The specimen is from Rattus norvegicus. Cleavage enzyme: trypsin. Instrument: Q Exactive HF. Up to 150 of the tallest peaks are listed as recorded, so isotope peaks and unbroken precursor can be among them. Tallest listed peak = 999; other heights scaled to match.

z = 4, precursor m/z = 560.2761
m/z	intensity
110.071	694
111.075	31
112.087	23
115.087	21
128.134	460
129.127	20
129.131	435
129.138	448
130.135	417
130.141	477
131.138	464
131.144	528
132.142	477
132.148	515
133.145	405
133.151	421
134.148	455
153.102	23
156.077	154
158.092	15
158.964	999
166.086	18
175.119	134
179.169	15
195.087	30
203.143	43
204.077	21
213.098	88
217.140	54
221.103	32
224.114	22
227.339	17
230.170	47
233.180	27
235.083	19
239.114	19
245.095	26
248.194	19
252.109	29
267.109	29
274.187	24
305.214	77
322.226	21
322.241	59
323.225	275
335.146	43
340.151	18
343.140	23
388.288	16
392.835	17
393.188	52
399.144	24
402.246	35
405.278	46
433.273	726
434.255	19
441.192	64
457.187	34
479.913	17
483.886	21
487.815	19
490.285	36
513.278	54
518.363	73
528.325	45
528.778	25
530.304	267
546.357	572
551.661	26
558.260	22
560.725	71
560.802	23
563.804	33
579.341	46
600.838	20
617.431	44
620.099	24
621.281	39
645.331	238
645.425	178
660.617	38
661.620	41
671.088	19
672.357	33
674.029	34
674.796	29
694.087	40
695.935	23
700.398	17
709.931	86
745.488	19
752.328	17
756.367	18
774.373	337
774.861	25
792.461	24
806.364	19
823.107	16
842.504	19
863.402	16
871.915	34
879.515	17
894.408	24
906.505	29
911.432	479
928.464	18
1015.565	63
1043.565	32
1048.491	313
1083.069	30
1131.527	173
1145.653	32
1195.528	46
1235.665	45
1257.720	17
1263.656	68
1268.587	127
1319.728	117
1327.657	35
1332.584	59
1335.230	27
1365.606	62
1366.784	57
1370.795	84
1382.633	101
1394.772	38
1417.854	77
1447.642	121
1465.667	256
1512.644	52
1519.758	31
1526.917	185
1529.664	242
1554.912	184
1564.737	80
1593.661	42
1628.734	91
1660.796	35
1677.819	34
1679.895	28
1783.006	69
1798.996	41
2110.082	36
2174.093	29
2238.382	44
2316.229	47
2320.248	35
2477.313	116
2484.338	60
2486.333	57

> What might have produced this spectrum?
{"[+304.2071]-QLVM[+15.9949]NHM[+15.9949]HHEDQQVR": "very high"}

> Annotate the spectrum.
immonium H = 110.071, immonium H 13C = 111.075, immonium R-NH3 = 112.087, reporter = 128.134, reporter = 129.127, reporter = 129.131, reporter = 129.138, reporter = 130.135, reporter = 130.141, reporter = 131.138, reporter = 131.144, reporter = 132.142, reporter = 132.148, reporter = 133.145, reporter = 133.151, reporter = 134.148, y1-NH3 = 158.092, y1 = 175.119, NH-CO internal = 224.114, HE-CO internal = 239.114, NH internal = 252.109, HE internal = 267.109, y2 = 274.187, cleaved tag = 305.214, M[+15.9949]NH internal = 399.144, y3 = 402.246, a1 = 405.278, b1 = 433.273, y4-NH3 = 513.278, a2 = 518.363, y4 = 530.304, b2 = 546.357, a3 = 617.431, y5 = 645.331, b3 = 645.425, y6-H2O = 756.367, y6 = 774.373, b4 = 792.461, b5-CH4SO = 842.504, y7-NH3 = 894.408, b5 = 906.505, y7 = 911.432, a6 = 1015.565, b6 = 1043.565, y8 = 1048.491, y9-CH4SO = 1131.527, y9 = 1195.528, b8-CH4SO = 1263.656, y10-CH4SO = 1268.587, b8 = 1327.657, y10 = 1332.584, y11-CH4SO = 1382.633, y12-CH4SO = 1529.664, y12 = 1593.661, y13-CH4SO = 1628.734

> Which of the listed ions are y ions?
y1, y2, y3, y4, y5, y6, y7, y8, y9, y10 and y12.

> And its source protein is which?
V-type proton ATPase subunit H (Atp6v1h, A0A8I5ZWI2), residues 435 to 449.